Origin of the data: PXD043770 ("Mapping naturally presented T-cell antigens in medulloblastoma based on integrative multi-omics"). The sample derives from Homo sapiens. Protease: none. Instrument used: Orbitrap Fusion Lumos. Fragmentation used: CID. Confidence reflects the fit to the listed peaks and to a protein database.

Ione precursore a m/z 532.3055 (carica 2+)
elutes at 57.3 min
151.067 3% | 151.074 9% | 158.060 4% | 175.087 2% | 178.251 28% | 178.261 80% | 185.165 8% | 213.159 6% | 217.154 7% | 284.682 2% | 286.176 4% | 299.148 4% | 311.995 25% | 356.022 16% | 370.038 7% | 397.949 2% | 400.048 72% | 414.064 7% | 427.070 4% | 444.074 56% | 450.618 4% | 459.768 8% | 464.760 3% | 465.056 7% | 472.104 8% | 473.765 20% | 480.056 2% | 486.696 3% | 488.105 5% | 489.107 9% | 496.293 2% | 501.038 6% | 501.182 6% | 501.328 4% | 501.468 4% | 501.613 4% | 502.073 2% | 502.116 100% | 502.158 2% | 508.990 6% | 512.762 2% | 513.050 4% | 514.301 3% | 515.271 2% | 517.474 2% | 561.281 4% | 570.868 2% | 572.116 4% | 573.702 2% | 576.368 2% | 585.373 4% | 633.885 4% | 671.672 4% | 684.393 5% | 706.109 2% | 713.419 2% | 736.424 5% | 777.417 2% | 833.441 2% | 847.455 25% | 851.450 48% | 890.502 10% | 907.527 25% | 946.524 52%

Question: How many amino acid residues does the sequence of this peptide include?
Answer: 9 residues long.

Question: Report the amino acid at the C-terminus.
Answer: V, that is, valine.

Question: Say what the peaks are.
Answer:
185.17 a(2)
213.16 b(2)
217.15 y(2)
464.76 b(8)-H2O(2+)
473.77 b(8)(2+)
684.39 b(6)
736.42 y(6)
833.44 y(7)-H2O
847.46 b(7)
851.45 y(7)
946.52 b(8)

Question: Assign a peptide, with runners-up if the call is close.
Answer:
1. VLDDKLYVV, probability 0.99

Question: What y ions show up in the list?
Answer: y2, y6 and y7.

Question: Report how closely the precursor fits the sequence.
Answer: Calculated m/z: 532.3053; error: +0.3 ppm.

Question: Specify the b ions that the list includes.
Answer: b2, b6, b7 and b8.